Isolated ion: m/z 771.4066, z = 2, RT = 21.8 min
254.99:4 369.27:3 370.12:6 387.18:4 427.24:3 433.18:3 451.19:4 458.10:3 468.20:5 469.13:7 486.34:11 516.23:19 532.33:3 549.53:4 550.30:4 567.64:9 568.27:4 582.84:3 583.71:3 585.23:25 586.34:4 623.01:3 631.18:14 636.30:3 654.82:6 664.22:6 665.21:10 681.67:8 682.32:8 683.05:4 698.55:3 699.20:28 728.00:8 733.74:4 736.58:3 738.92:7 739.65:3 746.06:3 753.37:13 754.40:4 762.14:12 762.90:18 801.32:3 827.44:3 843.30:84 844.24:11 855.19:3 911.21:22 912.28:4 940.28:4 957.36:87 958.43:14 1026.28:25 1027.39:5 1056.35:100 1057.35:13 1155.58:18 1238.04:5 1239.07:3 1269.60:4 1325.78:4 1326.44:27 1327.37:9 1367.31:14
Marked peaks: 516.23 (y4), 631.18 (y5 +D), 746.06 (y6 +D), 843.30 (y7 +P), 957.36 (y8 +N), 1056.35 (y9 +V), 1155.58 (y10 +V), 1269.60 (y11 +N), 1326.44 (y12 +G), 387.18 (b4), 486.34 (b5 +V), 585.23 (b6 +V), 699.20 (b7 +N), 911.21 (b9 +PD), 1026.28 (b10 +D), 1367.31 (b13 +IVE), 940.28 (y8-NH3), 254.99 (b3-H2O), 370.12 (b4-NH3), 468.20 (b5-H2O), 469.13 (b5-NH3), 568.27 (b6-NH3), 682.32 (b7-NH3), 458.10 (a5), 762.14 (precursor-H2O^2), 586.34 (b6+i), 844.24 (y7+i), 912.28 (b9+i), 958.43 (y8+i), 1027.39 (b10+i), 1057.35 (y9+i), 1327.37 (y12+i)
Peptide candidates:
#1 SKGNVVNPDDIVER [99%]
Precursor mass error: +9.1 ppm; Explained intensity: 79%; Cleavages seen: 10 of 13; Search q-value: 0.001; Protein's organism: Trichococcus patagoniensis; Precursor neutral mass: 1540.799 Da; Stretches of unproven order: S1-K2, I11-E13

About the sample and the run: Taxonomy: Trichococcus patagoniensis. Sample details: strain: DSM 18806T; material: cells; treatment: growth at 0 °C; extract: French press lysate, in-gel tryptic digest; fraction: gel slice a. Protease used: trypsin. The peptide ions were fragmented by CID; the mass spectrometer was LTQ Orbitrap. Fragment masses are of low resolution, good to about 0.5 m/z.